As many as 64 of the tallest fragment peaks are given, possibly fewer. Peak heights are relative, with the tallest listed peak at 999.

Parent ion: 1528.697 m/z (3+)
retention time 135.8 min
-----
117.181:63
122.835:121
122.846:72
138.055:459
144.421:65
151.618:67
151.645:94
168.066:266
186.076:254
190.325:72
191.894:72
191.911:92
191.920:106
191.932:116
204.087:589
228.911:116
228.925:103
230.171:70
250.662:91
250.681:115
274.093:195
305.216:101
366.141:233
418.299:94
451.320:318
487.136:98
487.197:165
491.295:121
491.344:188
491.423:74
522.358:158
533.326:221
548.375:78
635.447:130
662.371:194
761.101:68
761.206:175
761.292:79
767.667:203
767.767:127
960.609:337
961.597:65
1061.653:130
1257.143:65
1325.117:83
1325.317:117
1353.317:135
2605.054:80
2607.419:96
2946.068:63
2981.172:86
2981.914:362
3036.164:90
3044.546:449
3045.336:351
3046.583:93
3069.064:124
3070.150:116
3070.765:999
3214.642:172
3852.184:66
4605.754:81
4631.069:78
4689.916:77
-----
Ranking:
1. (+304.21)-IDEPNT(+79.97)PYHNMIGDDEDAYSDSEGNEVMTPDILAK(+304.21) - very weak, 35%
2. (+304.21)-IDEPNTPY(+79.97)HNMIGDDEDAYSDSEGNEVMTPDILAK(+304.21) - very weak, 15%
Positional isomers that this scan does not fully resolve.
Measured neutral mass: 4583.069 Da
Ions assigned, assuming the first:
305.216,whole tag
418.299,b1
451.320,y1
522.358,y2
533.326,b2
635.447,y3
662.371,b3
960.609,y6
1061.653,y7

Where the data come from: Derived from Mus musculus. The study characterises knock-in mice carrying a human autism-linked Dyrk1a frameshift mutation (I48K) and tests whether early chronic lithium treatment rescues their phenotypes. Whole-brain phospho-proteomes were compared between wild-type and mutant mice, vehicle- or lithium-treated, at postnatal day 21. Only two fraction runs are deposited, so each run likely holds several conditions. Sample details: material: whole brain; time: postnatal day 21; extract: phosphopeptide immunoaffinity enrichment. The digestion used trypsin. Measured on Orbitrap Fusion (HCD).